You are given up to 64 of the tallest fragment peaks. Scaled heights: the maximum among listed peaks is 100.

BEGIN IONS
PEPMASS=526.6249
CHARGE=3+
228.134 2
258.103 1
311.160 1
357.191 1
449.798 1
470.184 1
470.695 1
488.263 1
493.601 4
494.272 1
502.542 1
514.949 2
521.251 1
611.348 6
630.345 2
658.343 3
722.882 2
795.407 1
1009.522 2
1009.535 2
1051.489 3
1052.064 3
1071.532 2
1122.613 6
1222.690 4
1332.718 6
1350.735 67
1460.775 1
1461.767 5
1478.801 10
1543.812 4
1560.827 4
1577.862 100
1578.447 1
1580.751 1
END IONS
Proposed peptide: VQEVLK[hydroxyisobutyryl]HAQHFR
Certainty: high
PTMs: hydroxyisobutyrylation on K6 | Error: +3.5 ppm | Explained intensity: 84% | Bond coverage: 7 of 11 | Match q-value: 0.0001 | From protein: Large ribosomal subunit protein bL20m (Mrpl20, Q9CQL4) | Residues: 21-32 | Protein's organism: Mus musculus | Measured neutral mass: 1576.853 Da
Fragment ions:
228.134,b2
493.601,y11+++
611.348,y9++
658.343,y5
795.407,y6
1009.535,y7
1122.613,y8
1332.718,y10-H2O
1350.735,y10
1460.775,y11-H2O
1461.767,y11-NH3
1478.801,y11
1577.862,precursor

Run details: The sample under study is from Mus musculus. Conditions of this sample: material: kidney. The proteins underwent trypsin digestion. The data come from timsTOF Pro. Fragments with a clear isotope pattern were recalculated as singly charged ions.